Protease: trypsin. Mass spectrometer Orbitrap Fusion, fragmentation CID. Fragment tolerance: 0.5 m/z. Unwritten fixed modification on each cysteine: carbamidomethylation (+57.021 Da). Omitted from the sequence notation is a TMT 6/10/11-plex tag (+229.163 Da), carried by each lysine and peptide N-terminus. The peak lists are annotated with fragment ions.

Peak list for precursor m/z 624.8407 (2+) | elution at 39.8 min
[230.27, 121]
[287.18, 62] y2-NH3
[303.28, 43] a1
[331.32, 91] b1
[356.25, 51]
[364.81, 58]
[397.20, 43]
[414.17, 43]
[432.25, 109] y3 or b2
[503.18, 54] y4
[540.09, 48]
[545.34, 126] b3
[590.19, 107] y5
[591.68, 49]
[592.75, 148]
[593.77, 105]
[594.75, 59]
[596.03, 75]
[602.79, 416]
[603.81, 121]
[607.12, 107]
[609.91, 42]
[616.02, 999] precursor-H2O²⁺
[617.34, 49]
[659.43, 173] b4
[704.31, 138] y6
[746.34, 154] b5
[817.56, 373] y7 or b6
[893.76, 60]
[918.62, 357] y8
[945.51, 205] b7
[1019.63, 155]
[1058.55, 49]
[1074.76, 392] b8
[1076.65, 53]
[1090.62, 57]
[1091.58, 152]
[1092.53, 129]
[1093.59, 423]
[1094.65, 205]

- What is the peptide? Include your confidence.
  TTLNSAQER
Confidence in the match: 99%

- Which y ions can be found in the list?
  y4, y5, y6 and y8.

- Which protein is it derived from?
  E3 ubiquitin-protein ligase (PAPYR_5673, A0ABQ8UGX6), residues 4532 to 4540.

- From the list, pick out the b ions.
  b1, b3, b4, b5, b7 and b8.

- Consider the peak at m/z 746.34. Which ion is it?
  mz=746.34; ion=b5; description=the first 5 residues (TTLNS), charge 1+